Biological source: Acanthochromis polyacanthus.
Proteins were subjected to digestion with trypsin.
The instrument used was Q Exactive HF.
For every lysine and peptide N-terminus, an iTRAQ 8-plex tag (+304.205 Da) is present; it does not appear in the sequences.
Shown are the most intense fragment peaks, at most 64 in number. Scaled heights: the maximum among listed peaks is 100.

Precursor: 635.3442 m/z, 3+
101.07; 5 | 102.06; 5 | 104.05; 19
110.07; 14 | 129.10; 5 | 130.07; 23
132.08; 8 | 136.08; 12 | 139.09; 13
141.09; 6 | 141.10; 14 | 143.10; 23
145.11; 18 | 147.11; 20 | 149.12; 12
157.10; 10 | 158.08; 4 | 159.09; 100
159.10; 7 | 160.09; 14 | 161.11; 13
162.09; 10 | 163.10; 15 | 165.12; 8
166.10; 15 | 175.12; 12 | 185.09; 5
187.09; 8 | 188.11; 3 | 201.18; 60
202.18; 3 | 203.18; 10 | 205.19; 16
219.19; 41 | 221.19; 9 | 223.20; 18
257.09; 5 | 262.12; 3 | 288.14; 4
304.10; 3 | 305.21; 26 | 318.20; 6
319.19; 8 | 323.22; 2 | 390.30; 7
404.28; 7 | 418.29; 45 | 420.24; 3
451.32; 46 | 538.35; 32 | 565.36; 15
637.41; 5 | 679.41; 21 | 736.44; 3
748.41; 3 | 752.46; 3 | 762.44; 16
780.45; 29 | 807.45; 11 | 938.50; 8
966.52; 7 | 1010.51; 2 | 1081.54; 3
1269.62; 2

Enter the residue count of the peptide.
It contains 11 residues.

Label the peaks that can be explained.
451.32 (y1 +K), 538.35 (y2 +S), 318.20 (y3²⁺ +P), 807.45 (y5 +GD), 938.50 (y6 +M), 418.29 (b1 +I), 565.36 (b2 +F), 679.41 (b3 +N), 780.45 (b4 +T), 966.52 (b5 +W), 1269.62 (b8 +MGD), 762.44 (b4-H2O), 390.30 (a1), 752.46 (a4), 157.10 (internal-PS-CO), 185.09 (internal-PS), 262.12 (internal-FN), 304.10 (internal-MGD), 104.05 (M immonium), 159.09 (W immonium), 305.21 (whole tag)

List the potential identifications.
IFNTWMGDPSK
Confidence in the match: 99%

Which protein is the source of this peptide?
4-aminobutyrate aminotransferase, mitochondrial (A0A3Q1G5L0), residues 354 to 364.